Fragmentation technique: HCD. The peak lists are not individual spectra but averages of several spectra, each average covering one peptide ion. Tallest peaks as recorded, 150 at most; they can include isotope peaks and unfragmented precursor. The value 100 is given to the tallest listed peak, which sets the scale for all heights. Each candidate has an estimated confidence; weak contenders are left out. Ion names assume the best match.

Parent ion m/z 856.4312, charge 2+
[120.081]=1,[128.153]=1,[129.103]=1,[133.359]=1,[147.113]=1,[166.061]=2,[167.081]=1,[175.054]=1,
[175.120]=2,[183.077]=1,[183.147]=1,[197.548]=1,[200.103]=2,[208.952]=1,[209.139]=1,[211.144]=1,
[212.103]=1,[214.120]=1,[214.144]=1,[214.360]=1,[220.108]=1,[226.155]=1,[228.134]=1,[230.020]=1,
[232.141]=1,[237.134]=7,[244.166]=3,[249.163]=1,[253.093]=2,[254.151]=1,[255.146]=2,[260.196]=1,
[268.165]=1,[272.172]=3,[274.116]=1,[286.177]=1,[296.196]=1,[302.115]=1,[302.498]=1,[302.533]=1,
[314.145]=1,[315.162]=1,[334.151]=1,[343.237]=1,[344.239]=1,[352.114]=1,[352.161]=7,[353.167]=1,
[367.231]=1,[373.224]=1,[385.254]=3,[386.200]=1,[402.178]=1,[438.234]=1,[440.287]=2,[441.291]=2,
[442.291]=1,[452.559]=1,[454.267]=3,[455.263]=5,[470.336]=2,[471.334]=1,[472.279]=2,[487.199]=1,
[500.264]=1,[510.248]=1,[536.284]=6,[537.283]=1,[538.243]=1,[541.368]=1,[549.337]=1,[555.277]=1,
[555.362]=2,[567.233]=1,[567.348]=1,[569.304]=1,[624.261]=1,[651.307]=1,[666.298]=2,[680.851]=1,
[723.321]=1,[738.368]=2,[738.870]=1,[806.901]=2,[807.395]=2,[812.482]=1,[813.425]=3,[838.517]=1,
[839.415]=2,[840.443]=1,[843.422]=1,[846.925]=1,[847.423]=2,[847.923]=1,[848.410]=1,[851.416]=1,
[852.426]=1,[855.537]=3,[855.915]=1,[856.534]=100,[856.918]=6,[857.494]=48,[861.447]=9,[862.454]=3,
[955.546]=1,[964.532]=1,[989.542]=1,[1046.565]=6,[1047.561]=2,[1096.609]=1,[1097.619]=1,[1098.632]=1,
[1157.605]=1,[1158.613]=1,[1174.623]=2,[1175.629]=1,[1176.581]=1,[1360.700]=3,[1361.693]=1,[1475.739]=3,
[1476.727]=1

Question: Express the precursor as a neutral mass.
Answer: 1710.848 Da, calculated as (m/z − 1.00728) × 2.

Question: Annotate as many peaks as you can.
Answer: y1 +R 175.120 | y2 +P 272.172 | y3 +T 373.224 | y4 +Y 536.284 | y5 +D 651.307 | y7 +PL 861.447 | y8 +K 989.542 | y9 +G 1046.565 | y10 +Q 1174.623 | y11 +W 1360.700 | y11^2 680.851 | y12 +D 1475.739 | y12^2 738.368 | y13^2 +H 806.901 | b2 +VH 237.134 | b3 +D 352.161 | b4 +W 538.243 | b5 +Q 666.298 | b6 +G 723.321 | b7 +K 851.416 | b10 +PLD 1176.581 | y2-17 255.146 | y10-17 1157.605 | b3-18 334.151 | a2 209.139 | a4 510.248 | p-18^2 847.423 | PL-28 internal 183.147 | PL internal 211.144 | KP internal 226.155 | HD internal 253.093 | DW-28 internal 274.116 | DW internal 302.115 | KPLD internal 454.267 | DWQG internal 487.199 | WQGK internal 500.264 | HDWQ internal 567.233 | b3 isotope 353.167 | y4 isotope 537.283 | y12^2 isotope 738.870 | y13^2 isotope 807.395 | p-18^2 isotope 847.923 | p-18^2 2nd isotope 848.410 | b7 isotope 852.426 | y7 isotope 862.454 | y9 isotope 1047.561 | y10-17 isotope 1158.613 | y10 isotope 1175.629 | y11 isotope 1361.693 | y12 isotope 1476.727

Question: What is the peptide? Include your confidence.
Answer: VHDWQGKPLDYTPR [0.99]

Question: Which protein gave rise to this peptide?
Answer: 3'(2'),5'-bisphosphate nucleotidase CysQ (cysQ, P22255), residues 220 to 233.

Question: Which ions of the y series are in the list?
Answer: y1, y2, y3, y4, y5, y7, y8, y9, y10, y11, y12 and y13.

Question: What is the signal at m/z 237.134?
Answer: You are looking at b2 at m/z 237.134, which corresponds to the first 2 residues (VH), charge 1+.

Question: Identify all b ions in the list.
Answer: b2, b3, b4, b5, b6, b7 and b10.